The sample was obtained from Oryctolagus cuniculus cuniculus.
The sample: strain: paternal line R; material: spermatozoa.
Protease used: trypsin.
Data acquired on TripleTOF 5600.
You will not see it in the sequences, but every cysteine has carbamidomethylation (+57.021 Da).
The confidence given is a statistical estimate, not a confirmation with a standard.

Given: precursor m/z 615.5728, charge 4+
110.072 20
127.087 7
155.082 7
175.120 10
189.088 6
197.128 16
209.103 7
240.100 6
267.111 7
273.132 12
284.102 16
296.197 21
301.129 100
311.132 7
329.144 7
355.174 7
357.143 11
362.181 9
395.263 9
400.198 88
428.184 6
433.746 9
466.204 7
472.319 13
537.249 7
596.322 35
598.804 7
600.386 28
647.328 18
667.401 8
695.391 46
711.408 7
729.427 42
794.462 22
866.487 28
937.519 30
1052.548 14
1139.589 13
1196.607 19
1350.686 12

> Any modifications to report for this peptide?
Modifications to report: none.

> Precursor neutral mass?
Computed: 2458.262 Da. Method: (m/z − 1.00728) × 4.

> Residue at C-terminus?
Arginine, symbol R.

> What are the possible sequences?
YHVPVVVVSEGPGSDAHEQAILR
Chance of being right: 99%

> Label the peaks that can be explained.
110.072 [imm. H], 127.087 [internal-GP-CO], 155.082 [internal-GP], 175.120 [y1], 197.128 [internal-VP], 209.103 [internal-AH], 267.111 [internal-HE], 273.132 [a2], 296.197 [internal-VPV], 301.129 [b2], 329.144 [internal-EQA], 357.143 [internal-PGSD], 395.263 [internal-VPVV], 400.198 [b3], 433.746 [y7²⁺], 466.204 [internal-AHEQ], 472.319 [y4], 596.322 [b5], 598.804 [y11²⁺], 600.386 [y5], 647.328 [y12²⁺], 695.391 [b6], 711.408 [y6-H2O], 729.427 [y6], 794.462 [b7], 866.487 [y7], 937.519 [y8], 1052.548 [y9], 1139.589 [y10], 1196.607 [y11], 1350.686 [y13]

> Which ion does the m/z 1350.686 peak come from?
That peak, m/z 1350.686, is y13: the last 13 residues (GPGSDAHEQAILR), charge 1+.

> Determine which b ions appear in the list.
b2, b3, b5, b6 and b7.

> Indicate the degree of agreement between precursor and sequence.
With a calculated m/z of 615.5724, the error comes to +0.7 ppm.